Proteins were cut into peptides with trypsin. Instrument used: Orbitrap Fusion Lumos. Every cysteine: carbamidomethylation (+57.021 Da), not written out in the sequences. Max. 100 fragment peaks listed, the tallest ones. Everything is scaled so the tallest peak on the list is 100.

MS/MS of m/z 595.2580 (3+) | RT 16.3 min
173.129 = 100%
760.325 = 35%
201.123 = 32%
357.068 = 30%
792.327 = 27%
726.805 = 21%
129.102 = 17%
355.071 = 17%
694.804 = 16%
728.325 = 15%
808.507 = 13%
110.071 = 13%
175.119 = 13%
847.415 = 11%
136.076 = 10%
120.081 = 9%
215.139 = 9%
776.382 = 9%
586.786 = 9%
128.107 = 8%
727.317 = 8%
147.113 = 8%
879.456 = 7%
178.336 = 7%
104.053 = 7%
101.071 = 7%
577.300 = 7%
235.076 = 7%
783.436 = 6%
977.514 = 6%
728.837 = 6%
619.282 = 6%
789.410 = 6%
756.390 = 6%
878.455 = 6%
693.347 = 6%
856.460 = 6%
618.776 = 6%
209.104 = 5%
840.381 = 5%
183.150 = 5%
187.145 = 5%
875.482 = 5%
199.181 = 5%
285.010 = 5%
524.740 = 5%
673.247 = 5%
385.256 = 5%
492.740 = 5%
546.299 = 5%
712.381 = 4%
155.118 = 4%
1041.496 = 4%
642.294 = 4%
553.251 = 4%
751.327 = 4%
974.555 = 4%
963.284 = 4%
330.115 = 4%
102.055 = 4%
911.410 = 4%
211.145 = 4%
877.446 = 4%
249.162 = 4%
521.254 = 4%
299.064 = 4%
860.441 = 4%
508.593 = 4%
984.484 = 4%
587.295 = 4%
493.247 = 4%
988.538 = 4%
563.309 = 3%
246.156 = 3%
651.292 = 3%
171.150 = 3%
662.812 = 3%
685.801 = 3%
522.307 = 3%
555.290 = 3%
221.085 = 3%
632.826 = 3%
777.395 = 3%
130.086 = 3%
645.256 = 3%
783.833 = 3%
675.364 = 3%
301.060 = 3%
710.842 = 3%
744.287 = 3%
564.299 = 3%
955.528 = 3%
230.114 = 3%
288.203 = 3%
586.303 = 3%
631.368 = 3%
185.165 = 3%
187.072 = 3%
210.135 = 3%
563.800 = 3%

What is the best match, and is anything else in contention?
1. TVMSEMGHAM[Oxidation]M[Oxidation]GSGVAR 0.99

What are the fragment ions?
102.055 → immonium E
104.053 → immonium M
110.071 → immonium H
173.129 → a2
175.119 → y1
201.123 → b2
246.156 → y2
492.740 → y10-CH4SO²⁺
524.740 → y10²⁺
546.299 → y6
553.251 → y11²⁺
618.776 → y12²⁺
619.282 → y12²⁺ M+1
693.347 → y7
694.804 → y14-CH4SO²⁺
726.805 → y14²⁺
760.325 → y15-CH4SO²⁺
792.327 → y15²⁺
840.381 → y8
847.415 → y9-CH4SO
911.410 → y9
1041.496 → y11-CH4SO

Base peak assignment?
For m/z 173.129, the assignment is a2: the first 2 residues (TV), charge 1+, minus CO.

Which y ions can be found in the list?
y1, y2, y6, y7, y8, y9, y10, y11, y12, y14 and y15.

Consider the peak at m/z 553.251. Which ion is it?
m/z 553.251 is identified as y11²⁺, representing the last 11 residues (GHAMMGSGVAR), charge 2+.